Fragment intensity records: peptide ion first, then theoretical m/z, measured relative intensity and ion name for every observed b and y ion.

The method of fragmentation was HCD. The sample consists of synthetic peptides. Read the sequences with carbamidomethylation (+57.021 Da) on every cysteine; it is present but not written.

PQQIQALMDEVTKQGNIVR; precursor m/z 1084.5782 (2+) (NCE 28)
```
354.177[100%] b3
972.023[50%] y17²⁺
1143.648[100%] y10
1389.715[100%] y12
```

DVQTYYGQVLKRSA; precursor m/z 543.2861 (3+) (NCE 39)
```
177.087[3%] y2
215.103[42%] b2
287.687[6%] y5²⁺
333.188[40%] y3
337.221[9%] y6²⁺
343.161[13%] b3
401.251[8%] y7²⁺
429.761[55%] y8²⁺
444.209[2%] b4
461.283[56%] y4
511.293[61%] y9²⁺
574.367[83%] y5
592.825[20%] y10²⁺
643.349[12%] y11²⁺
673.436[60%] y6
707.378[2%] y12²⁺
801.494[20%] y7
858.516[100%] y8
1021.579[55%] y9
1184.642[14%] y10
1285.690[1%] y11
```

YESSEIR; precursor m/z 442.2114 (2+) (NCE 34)
```
175.119[20%] y1
288.203[14%] y2
293.113[12%] b2
417.246[4%] y3
504.278[11%] y4
591.310[100%] y5
720.352[32%] y6
```

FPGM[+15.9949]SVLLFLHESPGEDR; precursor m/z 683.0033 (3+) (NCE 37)
```
175.119[46%] y1
245.128[12%] b2
290.146[30%] y2
302.150[13%] b3
463.702[55%] y8²⁺
520.244[6%] y9²⁺
573.263[61%] y5
593.778[13%] y10²⁺
650.320[15%] y11²⁺
660.295[100%] y6
706.862[20%] y12²⁺
748.370[6%] b7
789.337[98%] y7
799.912[14%] y14²⁺
861.454[18%] b8
901.941[6%] y16²⁺
926.396[97%] y8
1008.522[4%] b9
1039.480[40%] y9
1186.549[47%] y10
1299.633[29%] y11
1412.717[17%] y12
```

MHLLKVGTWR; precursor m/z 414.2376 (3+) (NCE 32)
```
175.119[32%] y1
269.107[59%] b2
361.198[8%] y2
361.723[1%] b6²⁺
373.719[13%] y6²⁺
382.191[41%] b3
430.261[4%] y7²⁺
462.246[11%] y3
486.803[6%] y8²⁺
495.275[7%] b4
519.267[100%] y4
555.333[10%] y9²⁺
618.336[60%] y5
746.431[21%] y6
859.515[17%] y7
972.599[5%] y8
```

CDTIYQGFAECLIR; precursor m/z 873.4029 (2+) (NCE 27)
```
175.119[8%] y1
276.065[22%] b2
288.203[4%] y2
377.113[56%] b3
401.287[3%] y3
490.197[16%] b4
561.318[10%] y4
628.808[3%] y10²⁺
653.260[7%] b5
690.360[11%] y5
735.874[1%] y12²⁺
761.397[22%] y6
781.319[5%] b6
838.340[2%] b7
908.466[15%] y7
965.487[82%] y8
985.408[2%] b8
1093.546[57%] y9
1256.609[100%] y10
1369.693[15%] y11
1470.741[6%] y12
```